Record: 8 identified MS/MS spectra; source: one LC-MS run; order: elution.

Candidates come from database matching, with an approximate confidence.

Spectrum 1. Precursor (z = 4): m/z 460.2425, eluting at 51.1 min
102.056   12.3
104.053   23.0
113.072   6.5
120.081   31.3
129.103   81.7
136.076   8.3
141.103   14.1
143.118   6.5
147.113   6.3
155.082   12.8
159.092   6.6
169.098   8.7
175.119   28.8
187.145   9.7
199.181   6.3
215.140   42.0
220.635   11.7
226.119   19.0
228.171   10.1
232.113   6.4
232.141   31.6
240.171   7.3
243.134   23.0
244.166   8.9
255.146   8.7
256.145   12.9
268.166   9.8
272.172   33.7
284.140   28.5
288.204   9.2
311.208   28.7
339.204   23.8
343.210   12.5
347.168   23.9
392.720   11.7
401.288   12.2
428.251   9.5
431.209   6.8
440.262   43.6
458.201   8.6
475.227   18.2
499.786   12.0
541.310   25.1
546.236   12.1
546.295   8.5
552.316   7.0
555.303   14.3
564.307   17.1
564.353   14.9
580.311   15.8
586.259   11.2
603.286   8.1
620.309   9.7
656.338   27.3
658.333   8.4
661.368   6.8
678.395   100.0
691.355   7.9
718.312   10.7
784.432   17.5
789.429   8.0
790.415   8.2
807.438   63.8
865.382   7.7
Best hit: APGIPSGMETLKDTPAPR (0.99)
Precursor mass error: +0.3 ppm
Source protein: Sulfotransferase 1A1 (SULT1A1, P50225)
Protein positions: 86-103
Fragment ions:
102.056  imm(E)
104.053  imm(M)
141.103  a2+
169.098  b2+
175.119  y1+
220.635  y4++
226.119  b3+
255.146  y2-NH3+
268.166  internal PGI
272.172  y2+
311.208  a4+
339.204  b4+
343.210  y3+
392.720  y7++
440.262  y4+
475.227  internal METL
499.786  y9++
541.310  y5+
552.316  a7+
555.303  y10-H2O++
564.307  y10++
580.311  b7+
656.338  y6+
658.333  y12++
784.432  y7+

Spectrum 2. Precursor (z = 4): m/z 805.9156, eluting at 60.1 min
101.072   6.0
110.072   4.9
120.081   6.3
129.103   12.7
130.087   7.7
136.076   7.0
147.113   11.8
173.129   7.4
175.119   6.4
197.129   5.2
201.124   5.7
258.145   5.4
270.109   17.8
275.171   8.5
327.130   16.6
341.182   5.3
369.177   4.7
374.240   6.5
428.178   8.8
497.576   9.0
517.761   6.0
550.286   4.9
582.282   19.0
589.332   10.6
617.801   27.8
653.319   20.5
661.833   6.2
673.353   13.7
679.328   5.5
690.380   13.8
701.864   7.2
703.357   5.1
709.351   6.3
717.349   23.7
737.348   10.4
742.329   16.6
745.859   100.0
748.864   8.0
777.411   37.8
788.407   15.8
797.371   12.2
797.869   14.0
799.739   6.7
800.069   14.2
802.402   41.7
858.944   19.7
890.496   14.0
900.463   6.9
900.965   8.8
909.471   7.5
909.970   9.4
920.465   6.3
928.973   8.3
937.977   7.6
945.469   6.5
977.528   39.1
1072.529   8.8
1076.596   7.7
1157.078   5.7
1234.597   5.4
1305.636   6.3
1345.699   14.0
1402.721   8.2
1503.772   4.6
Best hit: RQQHEQLNEAAQGILTGPGDVSLSTSQVQK isolated at M+1 (0.90)
Source protein: Microtubule-actin cross-linking factor 1, isoforms 1/2/3/4/5 (MACF1, Q9UPN3)
Protein positions: 4631-4660
Fragment ions:
101.072  imm(Q)
110.072  imm(H)
129.103  y1-H2O+
130.087  y1-NH3+
147.113  y1+
173.129  internal SL-CO
201.124  internal SL
258.145  y2-NH3+
270.109  internal PGD
275.171  y2+
327.130  internal GPGD
369.177  internal PGDV
374.240  y3+
497.576  b13+++
517.761  b8++
550.286  b4+
582.282  b9++
589.332  y5+
617.801  b10++
653.319  b11++
673.353  y13++
679.328  b5+
690.380  y6+
701.864  y14++
717.349  b12++
737.348  b13-NH3++
745.859  b13++
777.411  y7+
802.402  b14++
858.944  b15++
890.496  y8+
900.463  b16-H2O++
900.965  b16-H2O++ 13C
909.471  b16++
909.970  b16++ 13C
920.465  b7+
928.973  b17-H2O++
937.977  b17++
977.528  y9+
1072.529  b20++
1076.596  y10+
1234.597  b10+
1305.636  b11+
1345.699  y13+
1402.721  y14+
1503.772  y15+

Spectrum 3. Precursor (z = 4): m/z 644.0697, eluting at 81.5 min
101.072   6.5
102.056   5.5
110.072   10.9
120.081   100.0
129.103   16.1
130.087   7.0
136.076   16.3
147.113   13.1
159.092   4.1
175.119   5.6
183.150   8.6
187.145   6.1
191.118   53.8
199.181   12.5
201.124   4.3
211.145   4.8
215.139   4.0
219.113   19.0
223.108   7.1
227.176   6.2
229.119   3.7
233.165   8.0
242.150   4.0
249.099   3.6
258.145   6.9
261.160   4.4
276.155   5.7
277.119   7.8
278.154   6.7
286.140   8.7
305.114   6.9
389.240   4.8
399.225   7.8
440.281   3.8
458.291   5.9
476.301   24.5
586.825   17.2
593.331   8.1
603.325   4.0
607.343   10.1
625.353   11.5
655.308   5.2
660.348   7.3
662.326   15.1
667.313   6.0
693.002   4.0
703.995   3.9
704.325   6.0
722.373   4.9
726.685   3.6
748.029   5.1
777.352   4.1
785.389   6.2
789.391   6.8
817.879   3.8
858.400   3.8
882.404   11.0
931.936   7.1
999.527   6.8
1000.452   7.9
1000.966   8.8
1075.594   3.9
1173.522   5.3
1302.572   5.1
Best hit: AFIIQHFADKVEYQC(cam)EGFLEK isolated at M+1 (0.90)
Source protein: Unconventional myosin-Va (MYO5A, Q9Y4I1)
Protein positions: 547-567
Fragment ions:
101.072  imm(Q)
102.056  imm(E)
110.072  imm(H)
120.081  imm(F)
129.103  y1-H2O+
130.087  y1-NH3+
136.076  imm(Y)
147.113  y1+
191.118  a2+
199.181  internal II-CO
201.124  internal VE-CO
219.113  b2+
227.176  internal II
229.119  internal VE
233.165  internal FI-CO
242.150  internal IQ
258.145  y2-H2O+
261.160  internal FI
276.155  y2+
389.240  y3+
593.331  y5+
667.313  y16+++
722.373  y6+
785.389  y19+++
858.400  y14++
882.404  y7+
931.936  y15++
1173.522  y9+
1302.572  y10+

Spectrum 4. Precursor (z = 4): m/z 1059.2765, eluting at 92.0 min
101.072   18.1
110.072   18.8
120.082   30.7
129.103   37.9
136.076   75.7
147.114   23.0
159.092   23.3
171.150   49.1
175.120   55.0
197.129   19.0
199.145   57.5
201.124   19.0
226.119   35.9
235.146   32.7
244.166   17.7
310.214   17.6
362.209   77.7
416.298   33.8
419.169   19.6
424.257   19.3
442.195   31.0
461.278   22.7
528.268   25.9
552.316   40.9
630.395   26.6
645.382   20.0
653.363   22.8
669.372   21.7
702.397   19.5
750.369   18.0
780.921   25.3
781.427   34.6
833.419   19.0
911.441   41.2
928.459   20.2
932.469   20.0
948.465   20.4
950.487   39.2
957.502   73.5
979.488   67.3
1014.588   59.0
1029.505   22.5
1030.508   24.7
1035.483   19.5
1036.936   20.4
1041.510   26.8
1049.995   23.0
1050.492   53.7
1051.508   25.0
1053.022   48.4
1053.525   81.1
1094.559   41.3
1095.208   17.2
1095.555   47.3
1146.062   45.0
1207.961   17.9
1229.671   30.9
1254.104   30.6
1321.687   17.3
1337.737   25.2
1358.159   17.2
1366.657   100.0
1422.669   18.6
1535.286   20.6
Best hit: VVYVSDSVTPVLNQPQSEWFGSTLYDQVHPDDVDKLR isolated at M+1 (0.90)
Source protein: Aryl hydrocarbon receptor nuclear translocator (ARNT, P27540)
Protein positions: 186-222
Fragment ions:
101.072  imm(Q)
110.072  imm(H)
120.082  imm(F)
136.076  imm(Y)
159.092  imm(W)
171.150  a2+
175.120  y1+
197.129  internal PV
199.145  b2+
201.124  internal VT
226.119  internal QP
310.214  internal PVL
362.209  b3+
416.298  y3+
424.257  internal PVLN
442.195  internal PQSE
461.278  b4+
552.316  internal PVLNQ
630.395  y5+
750.369  b7+
911.441  y23+++
932.469  b9-H2O+
950.487  b9+
957.502  y8+
979.488  y17++
1053.022  y18++
1053.525  y18++ 13C
1094.559  y9+
1095.208  y28+++
1095.555  y9+ 13C
1146.062  y19++
1254.104  y21++
1321.687  y11+
1366.657  y23++

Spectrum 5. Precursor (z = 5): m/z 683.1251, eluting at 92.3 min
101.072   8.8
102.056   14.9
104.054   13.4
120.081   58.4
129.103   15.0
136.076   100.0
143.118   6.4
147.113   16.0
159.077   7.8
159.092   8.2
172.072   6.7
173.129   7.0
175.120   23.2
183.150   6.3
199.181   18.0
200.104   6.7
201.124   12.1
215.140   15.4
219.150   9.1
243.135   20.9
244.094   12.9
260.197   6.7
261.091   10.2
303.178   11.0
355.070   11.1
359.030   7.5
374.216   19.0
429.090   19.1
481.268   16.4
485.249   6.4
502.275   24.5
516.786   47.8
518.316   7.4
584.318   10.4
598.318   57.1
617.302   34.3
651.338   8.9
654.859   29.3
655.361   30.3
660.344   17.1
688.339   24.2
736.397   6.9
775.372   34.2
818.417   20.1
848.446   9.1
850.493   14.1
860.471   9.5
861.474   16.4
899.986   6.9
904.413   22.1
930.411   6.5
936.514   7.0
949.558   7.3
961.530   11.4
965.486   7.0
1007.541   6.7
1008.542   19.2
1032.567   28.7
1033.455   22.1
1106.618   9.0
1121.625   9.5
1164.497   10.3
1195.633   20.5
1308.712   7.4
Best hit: AFIHHELLAYLYSSADQSSLMEESADQAQR isolated at M+1 (0.90)
Source protein: Dynamin-2 (DNM2, P50570)
Protein positions: 689-718
Fragment ions:
101.072  imm(Q)
102.056  imm(E)
104.054  imm(M)
120.081  imm(F)
136.076  imm(Y)
159.077  internal SA
173.129  internal SL-CO
175.120  y1+
200.104  internal QA
201.124  internal SL
215.140  internal EL-CO
243.135  internal EL
244.094  internal DQ
261.091  internal ME
303.178  y2+
374.216  y3+
481.268  b8++
485.249  y4-NH3+
502.275  y4+
516.786  b9++
598.318  b10++
617.302  y5+
654.859  b11++
655.361  b11++ 13C
688.339  y6+
736.397  b12++
775.372  y7+
848.446  b7+
904.413  y8+
961.530  b8+
1032.567  b9+
1033.455  y9+
1164.497  y10+
1195.633  b10+
1308.712  b11+

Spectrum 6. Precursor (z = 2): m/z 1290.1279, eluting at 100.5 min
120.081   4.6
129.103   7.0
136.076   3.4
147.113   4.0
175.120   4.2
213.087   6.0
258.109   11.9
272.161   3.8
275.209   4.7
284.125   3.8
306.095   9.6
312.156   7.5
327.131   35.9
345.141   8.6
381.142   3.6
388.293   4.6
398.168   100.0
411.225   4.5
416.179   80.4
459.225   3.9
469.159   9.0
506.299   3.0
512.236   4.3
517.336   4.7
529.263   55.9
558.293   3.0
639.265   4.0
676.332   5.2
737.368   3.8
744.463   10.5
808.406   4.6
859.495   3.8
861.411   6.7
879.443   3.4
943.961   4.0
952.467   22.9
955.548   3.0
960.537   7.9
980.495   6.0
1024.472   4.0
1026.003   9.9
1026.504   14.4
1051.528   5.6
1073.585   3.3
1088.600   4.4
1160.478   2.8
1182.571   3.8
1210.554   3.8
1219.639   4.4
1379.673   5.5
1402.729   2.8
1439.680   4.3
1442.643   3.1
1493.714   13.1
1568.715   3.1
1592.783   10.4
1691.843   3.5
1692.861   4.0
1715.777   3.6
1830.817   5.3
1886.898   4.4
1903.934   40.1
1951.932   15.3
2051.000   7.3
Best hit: (carb)-DVSALFPDVVNC(cam)MQTDNLELKK (0.99)
Precursor mass error: +0.2 ppm
Source protein: AP-1 complex subunit beta-1 (AP1B1, Q10567)
Protein positions: 46-67
Fragment ions:
120.081  imm(F)
129.103  y1-H2O+
147.113  y1+
213.087  internal PD
258.109  b2+
272.161  internal SAL
275.209  y2+
312.156  internal PDV
327.131  b3-H2O+
345.141  b3+
388.293  y3+
398.168  b4-H2O+
411.225  internal PDVV
416.179  b4+
459.225  internal FPDV
517.336  y4+
529.263  b5+
676.332  b6+
744.463  y6+
859.495  y7+
943.961  y16-NH3++
952.467  y16++
960.537  y8+
1026.003  y17++
1026.504  y17++ 13C
1088.600  y9+
1219.639  y10+
1379.673  y11+
1493.714  y12+
1592.783  y13+
1691.843  y14+
1886.898  y16-NH3+
1903.934  y16+
2051.000  y17+

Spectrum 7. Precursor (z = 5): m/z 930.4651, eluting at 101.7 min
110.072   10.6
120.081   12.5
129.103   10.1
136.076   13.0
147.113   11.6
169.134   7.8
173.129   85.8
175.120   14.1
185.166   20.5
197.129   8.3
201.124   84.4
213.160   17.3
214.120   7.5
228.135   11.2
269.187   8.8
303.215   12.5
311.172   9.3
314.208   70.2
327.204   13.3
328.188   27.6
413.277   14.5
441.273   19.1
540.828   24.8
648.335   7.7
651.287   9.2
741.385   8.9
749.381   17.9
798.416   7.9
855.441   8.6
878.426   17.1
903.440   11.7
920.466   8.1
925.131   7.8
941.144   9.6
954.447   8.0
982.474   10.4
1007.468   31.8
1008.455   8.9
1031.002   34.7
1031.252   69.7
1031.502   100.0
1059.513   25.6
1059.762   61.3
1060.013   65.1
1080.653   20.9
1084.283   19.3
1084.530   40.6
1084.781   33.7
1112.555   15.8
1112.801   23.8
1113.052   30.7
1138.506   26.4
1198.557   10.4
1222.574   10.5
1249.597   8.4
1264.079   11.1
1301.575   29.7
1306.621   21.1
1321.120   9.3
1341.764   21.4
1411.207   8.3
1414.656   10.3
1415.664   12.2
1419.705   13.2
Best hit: SLLVNPVLFPNREDYIHLMGYDKEEFILYMEETSEEKR isolated at M+1 (0.85)
Source protein: Transmembrane protein 70, mitochondrial (TMEM70, Q9BUB7)
Protein positions: 218-255
Fragment ions:
110.072  imm(H)
120.081  imm(F)
136.076  imm(Y)
173.129  a2+
175.120  y1+
201.124  b2+
303.215  y2+
311.172  internal VNP
314.208  b3+
327.204  internal LVN
413.277  b4+
648.335  y5+
651.287  y10++
749.381  y6+
878.426  y7+
1007.468  y8+
1031.002  y16++
1031.502  y16++ 13C
1080.653  b10+
1138.506  y9+
1198.557  y19++
1264.079  y20++
1301.575  y10+
1414.656  y11+
1415.664  y11+ 13C

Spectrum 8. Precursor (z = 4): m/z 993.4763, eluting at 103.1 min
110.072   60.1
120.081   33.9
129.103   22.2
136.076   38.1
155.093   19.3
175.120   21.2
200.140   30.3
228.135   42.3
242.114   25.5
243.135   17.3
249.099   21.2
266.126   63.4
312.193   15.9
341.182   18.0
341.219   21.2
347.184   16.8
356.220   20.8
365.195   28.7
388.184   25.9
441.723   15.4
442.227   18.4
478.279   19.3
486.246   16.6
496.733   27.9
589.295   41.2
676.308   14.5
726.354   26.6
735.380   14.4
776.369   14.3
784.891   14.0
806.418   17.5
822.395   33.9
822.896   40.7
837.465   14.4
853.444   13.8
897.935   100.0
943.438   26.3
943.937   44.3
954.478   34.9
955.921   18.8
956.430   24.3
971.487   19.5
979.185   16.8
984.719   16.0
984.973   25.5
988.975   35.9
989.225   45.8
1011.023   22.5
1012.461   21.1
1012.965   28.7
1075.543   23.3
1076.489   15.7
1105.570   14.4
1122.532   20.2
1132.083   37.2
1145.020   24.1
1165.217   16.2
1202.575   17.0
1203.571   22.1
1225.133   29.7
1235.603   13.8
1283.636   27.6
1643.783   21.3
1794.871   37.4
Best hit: HQVLEQALADYAQTIHQLAASSQDMIDHEHPESTR isolated at M+1 (0.90)
Source protein: Spectrin beta chain, non-erythrocytic 2 (SPTBN2, O15020)
Protein positions: 1630-1664
Fragment ions:
110.072  imm(H)
136.076  imm(Y)
175.120  y1+
249.099  b2-NH3+
266.126  b2+
341.219  internal QVL
347.184  b3-H2O+
365.195  b3+
442.227  internal LEQA
478.279  b4+
496.733  y8++
589.295  y5+
676.308  y11++
726.354  y6+
735.380  b6+
776.369  b14-NH3++
784.891  b14++
806.418  b7+
955.921  y17++
956.430  y17++ 13C
988.975  precursor-NH3++++
989.225  precursor-NH3++++ 13C
1012.461  y18++
1012.965  y18++ 13C
1076.489  y19++
1105.570  b10+
1145.020  y20++
1202.575  y32+++
1235.603  y33+++

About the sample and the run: Material from Homo sapiens was analysed. Sample conditions: material: bladder tissue; method: LC-MS/MS, Q Exactive HF. Cleavage enzyme: trypsin. How were the ions fragmented? By HCD.